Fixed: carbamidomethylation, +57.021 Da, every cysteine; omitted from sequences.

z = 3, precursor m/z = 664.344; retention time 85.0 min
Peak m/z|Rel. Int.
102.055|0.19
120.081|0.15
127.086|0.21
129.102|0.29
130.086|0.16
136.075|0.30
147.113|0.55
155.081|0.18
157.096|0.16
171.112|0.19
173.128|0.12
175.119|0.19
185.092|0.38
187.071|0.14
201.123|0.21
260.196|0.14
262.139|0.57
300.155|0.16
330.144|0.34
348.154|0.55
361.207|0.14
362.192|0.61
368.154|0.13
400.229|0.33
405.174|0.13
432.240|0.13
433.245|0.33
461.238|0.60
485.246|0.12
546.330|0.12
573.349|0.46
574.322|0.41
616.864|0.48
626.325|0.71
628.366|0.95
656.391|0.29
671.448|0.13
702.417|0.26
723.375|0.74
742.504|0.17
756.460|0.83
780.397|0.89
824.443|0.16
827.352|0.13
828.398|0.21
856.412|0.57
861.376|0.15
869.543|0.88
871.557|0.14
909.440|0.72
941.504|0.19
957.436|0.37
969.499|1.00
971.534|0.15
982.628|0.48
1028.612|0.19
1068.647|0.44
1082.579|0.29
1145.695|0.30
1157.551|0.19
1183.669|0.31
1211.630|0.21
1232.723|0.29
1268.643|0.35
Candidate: DLVREENLLEGPPEPQR, probability 99%
Formula: C85H139N25O30 | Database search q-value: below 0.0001 | Protein: SMODS-associated and fused to various effectors domain-containing protein (RL2182, Q1MH92) | Measured neutral mass: 1990.010 Da | Residues the ladder does not order: D1-N7, P13-E14, P15-Q16
Fragment matches:
y1	175.119
y3	400.229
y5	626.325
y6	723.375
y6^2	362.192
y7	780.397
y8	909.440
b7	856.412
b8	969.499
b8^2	485.246
b9	1082.579
b10	1211.630
b11	1268.643
a2	201.123
a8	941.504
internal LEG	300.155
Imm-E	102.055

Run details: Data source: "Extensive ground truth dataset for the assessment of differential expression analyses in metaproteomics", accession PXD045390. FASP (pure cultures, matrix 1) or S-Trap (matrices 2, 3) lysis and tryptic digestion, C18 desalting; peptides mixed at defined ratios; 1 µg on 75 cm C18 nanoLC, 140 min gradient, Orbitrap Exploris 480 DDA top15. Peptides were produced with trypsin as the protease. Recorded with HCD fragmentation (instrument: Orbitrap Exploris 480).